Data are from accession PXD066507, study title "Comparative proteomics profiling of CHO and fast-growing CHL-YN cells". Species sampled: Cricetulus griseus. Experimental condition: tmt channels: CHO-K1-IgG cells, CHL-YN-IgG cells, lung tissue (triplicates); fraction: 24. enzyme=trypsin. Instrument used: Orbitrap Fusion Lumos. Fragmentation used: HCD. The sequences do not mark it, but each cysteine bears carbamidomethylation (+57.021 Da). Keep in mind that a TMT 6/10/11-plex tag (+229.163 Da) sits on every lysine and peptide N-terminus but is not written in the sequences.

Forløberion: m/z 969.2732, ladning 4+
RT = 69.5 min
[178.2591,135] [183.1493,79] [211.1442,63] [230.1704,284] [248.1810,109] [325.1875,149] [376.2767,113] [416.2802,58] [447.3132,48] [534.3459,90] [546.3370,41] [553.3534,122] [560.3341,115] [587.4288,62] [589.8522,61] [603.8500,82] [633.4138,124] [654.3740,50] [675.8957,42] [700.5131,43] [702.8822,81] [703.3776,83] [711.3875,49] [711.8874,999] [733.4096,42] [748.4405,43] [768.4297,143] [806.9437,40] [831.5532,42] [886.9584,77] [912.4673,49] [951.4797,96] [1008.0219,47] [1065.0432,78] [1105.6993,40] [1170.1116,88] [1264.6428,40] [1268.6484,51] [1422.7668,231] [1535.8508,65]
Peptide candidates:
* KLMSSNSTDLPLNIECFMNDKDVSAK | firm, 99%
Modifications: only the fixed ones; Chemical formula: C156[13C]16H285N37[15N]4O52S3; Error: +3.6 ppm; Explained intensity: 86%
Peaks accounted for:
* 711.8874 = b9++
* 230.1704 = tag ion
* 1422.7668 = b9
* 325.1875 = int. PLN
* 768.4297 = b10++
* 633.4138 = y4
* 553.3534 = y6++
* 560.3341 = b6++
* 376.2767 = y1
* 951.4797 = y12++
* 534.3459 = y3
* 1170.1116 = y16++
* 703.3776 = b9-NH3++
* 603.8500 = b7++
* 702.8822 = b9-H2O++
* 183.1493 = int. LP-CO
* 1065.0432 = y14++
* 886.9584 = y11++
* 1535.8508 = b10
* 211.1442 = int. LP
* 587.4288 = b1
* 416.2802 = b3++
* 654.3740 = b8++
* 447.3132 = y2
* 1008.0219 = y13++
* 748.4405 = y5
* 700.5131 = b2
* 733.4096 = y9++
* 831.5532 = b3
* 1105.6993 = y6
* 806.9437 = y10++